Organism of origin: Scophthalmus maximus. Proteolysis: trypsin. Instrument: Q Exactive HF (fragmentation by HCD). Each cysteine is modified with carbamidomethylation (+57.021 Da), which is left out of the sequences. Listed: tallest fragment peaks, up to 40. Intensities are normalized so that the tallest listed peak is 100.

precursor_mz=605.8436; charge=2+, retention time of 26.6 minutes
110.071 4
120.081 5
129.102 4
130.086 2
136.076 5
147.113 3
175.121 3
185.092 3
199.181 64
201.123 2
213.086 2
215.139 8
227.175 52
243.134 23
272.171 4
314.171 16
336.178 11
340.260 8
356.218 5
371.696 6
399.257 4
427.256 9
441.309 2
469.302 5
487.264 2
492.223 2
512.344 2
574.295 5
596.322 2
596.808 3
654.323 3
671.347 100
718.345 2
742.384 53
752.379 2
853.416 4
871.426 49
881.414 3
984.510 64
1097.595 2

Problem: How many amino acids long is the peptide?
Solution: A total of 11 residues.

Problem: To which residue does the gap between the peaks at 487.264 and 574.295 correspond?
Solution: The gap is 87.031, which matches serine (S), residue mass 87.032.

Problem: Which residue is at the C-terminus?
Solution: R = arginine.

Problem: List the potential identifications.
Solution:
1. LILEAPSSQPR 0.99

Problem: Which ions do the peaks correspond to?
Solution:
m/z 175.12: y1
m/z 185.09: internal PS
m/z 199.18: a2
m/z 215.14: internal LE-CO
m/z 227.18: b2
m/z 243.13: internal LE
m/z 272.17: y2
m/z 314.17: internal LEA
m/z 336.18: y6^2
m/z 340.26: b3
m/z 356.22: internal ILE
m/z 371.70: y7^2
m/z 427.26: internal ILEA
m/z 441.31: a4
m/z 469.30: b4
m/z 487.26: y4
m/z 574.30: y5
m/z 654.32: y6-NH3
m/z 671.35: y6
m/z 742.38: y7
m/z 853.42: y8-H2O
m/z 871.43: y8
m/z 984.51: y9
m/z 1097.60: y10

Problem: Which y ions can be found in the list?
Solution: y1, y2, y4, y5, y6, y7, y8, y9 and y10.

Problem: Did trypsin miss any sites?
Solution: None present.

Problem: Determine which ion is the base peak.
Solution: It is y6 at m/z 671.347: the last 6 residues (PSSQPR), charge 1+.

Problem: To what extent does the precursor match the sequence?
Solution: Expected m/z 605.8431; deviation +0.8 ppm.